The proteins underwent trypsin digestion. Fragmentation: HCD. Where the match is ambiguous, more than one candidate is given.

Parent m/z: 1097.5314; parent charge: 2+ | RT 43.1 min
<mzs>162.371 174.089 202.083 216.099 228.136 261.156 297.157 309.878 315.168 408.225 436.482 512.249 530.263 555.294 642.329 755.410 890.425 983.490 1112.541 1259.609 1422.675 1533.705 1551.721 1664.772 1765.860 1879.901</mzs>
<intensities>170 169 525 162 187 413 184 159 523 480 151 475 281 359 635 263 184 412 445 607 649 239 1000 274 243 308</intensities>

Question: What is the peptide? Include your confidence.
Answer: NSLNTIEYFENNLSFFNK
How sure: high, 99%

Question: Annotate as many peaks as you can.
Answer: 174.089 [a2], 202.083 [b2], 216.099 [internal-NT], 228.136 [internal-LN], 261.156 [y2], 297.157 [b3-H2O], 315.168 [b3], 408.225 [y3], 512.249 [b5-H2O], 530.263 [b5], 555.294 [y4], 642.329 [y5], 755.410 [y6], 983.490 [y8], 1112.541 [y9], 1259.609 [y10], 1422.675 [y11], 1533.705 [y12-H2O], 1551.721 [y12], 1765.860 [y14], 1879.901 [y15]

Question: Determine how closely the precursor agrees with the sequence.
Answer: With a calculated m/z of 1097.5262, the error comes to +4.7 ppm.

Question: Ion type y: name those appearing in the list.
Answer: y2, y3, y4, y5, y6, y8, y9, y10, y11, y12, y14 and y15.